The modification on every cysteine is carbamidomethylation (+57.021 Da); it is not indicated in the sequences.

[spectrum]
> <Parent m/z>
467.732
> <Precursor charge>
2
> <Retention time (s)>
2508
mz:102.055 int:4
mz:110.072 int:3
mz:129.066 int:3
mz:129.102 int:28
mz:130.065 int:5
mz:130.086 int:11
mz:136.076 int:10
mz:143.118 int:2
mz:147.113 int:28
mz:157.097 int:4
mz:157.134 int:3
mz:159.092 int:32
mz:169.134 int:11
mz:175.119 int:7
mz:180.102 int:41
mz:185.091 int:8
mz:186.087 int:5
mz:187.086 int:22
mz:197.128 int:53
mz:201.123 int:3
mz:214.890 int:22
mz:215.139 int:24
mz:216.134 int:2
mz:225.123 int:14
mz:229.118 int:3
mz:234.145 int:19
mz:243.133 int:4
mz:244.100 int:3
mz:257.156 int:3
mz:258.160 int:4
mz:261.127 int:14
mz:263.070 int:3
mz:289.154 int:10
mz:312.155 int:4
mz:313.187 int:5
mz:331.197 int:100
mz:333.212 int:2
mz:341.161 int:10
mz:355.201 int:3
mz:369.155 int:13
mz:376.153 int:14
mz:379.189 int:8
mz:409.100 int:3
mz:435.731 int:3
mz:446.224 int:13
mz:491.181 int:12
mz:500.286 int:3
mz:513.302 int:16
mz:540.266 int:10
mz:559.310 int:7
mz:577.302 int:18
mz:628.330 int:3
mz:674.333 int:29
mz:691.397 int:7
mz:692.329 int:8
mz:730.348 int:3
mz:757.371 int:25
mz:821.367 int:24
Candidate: IM(ox)DIDPSK (99%)
Molecular formula: C39H67N9O15S
Calculated mass: 933.4477 Da
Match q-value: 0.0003
Observed mass: 933.449 Da
Order not fixed by the main ion series: none
Ion assignments: 147.113 (y1+); 234.145 (y2+); 331.197 (y3+); 446.224 (y4+); 559.310 (y5+); 674.333 (y6+); 821.367 (y7+); 261.127 (b2+); 376.153 (b3+); 129.102 (y1-H2O+); 130.086 (y1-NH3+); 216.134 (y2-H2O+); 313.187 (y3-H2O+); 757.371 (y7-CH4SO+); 197.128 (b2-CH4SO+); 312.155 (b3-CH4SO+); 540.266 (b5-CH4SO+); 435.731 (parent-CH4SO++); 491.181 (internal M(ox)DID)

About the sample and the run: Organism of origin: Nautilia sp. PV-1. Experimental condition: strain: PV-1; material: cells; genome: NZ_CP026530. The digestion used trypsin. Data were collected on Q Exactive HF.